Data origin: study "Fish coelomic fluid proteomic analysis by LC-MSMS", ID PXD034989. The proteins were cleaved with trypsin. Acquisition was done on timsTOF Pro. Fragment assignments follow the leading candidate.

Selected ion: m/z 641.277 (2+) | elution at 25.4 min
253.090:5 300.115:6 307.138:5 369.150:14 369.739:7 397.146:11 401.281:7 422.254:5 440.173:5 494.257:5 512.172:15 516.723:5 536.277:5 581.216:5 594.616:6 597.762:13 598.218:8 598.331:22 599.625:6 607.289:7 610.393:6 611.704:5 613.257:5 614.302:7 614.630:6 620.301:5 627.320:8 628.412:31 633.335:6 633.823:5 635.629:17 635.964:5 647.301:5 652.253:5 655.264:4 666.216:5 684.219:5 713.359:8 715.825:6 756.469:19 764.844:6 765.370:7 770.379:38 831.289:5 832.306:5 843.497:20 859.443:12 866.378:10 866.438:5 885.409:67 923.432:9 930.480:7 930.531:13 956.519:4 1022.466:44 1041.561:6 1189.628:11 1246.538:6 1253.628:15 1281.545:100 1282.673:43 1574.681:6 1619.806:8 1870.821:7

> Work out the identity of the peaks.
598.331 [y4], 713.359 [y5], 770.379 [y6], 885.409 [y7], 1022.466 [y8], 597.762 [y10^2], 397.146 [b4], 512.172 [b5], 684.219 [b7], 831.289 [b8], 666.216 [b7-H2O], 369.150 [a4], 1281.545 [prec]

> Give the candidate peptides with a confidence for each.
* SGDHDGDFYIR - firm

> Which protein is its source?
EGF containing fibulin extracellular matrix protein 2a (GSONMT00057422001, A0A060YKI5, Oncorhynchus mykiss), residues 375 to 385 (other genes whose proteins hold it: 4).